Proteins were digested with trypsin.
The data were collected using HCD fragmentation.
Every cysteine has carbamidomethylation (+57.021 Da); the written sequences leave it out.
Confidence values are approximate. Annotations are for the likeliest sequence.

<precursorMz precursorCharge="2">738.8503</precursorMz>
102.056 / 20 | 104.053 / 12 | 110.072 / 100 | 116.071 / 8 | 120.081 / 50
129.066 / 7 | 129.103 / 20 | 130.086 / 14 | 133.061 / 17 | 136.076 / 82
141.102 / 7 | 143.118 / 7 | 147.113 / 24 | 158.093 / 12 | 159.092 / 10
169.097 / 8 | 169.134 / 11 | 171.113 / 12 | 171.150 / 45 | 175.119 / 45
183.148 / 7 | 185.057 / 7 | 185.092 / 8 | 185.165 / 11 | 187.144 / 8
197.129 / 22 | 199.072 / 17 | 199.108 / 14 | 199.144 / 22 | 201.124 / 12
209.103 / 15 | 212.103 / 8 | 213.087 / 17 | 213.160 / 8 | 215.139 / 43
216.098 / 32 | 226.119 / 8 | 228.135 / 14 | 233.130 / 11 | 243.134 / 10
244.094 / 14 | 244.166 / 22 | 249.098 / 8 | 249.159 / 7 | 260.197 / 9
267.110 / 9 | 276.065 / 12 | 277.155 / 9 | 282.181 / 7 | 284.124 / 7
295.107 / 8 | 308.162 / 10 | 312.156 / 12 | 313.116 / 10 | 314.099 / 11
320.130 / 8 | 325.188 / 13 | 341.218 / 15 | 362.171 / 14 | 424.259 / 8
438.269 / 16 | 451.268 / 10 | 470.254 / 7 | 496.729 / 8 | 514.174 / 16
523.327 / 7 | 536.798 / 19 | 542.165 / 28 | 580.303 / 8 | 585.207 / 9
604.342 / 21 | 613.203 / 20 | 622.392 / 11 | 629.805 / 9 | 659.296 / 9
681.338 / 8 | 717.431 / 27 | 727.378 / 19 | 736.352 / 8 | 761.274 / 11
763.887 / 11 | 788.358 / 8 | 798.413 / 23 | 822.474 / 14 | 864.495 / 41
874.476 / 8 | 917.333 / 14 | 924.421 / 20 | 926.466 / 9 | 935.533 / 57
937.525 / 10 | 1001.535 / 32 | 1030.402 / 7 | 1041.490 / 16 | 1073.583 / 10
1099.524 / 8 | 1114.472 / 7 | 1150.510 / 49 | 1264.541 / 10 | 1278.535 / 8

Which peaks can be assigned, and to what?
* 102.056 = imm E
* 110.072 = imm H
* 120.081 = imm F
* 158.093 = y1-17
* 175.119 = y1
* 276.065 = b2
* 514.174 = a4
* 536.798 = y9^2
* 542.165 = b4
* 585.207 = a5
* 604.342 = y5
* 613.203 = b5
* 681.338 = y11^2
* 717.431 = y6
* 864.495 = y7
* 935.533 = y8

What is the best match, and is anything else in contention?
- DCEHAFINTLTR (0.99)

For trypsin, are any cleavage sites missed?
None present.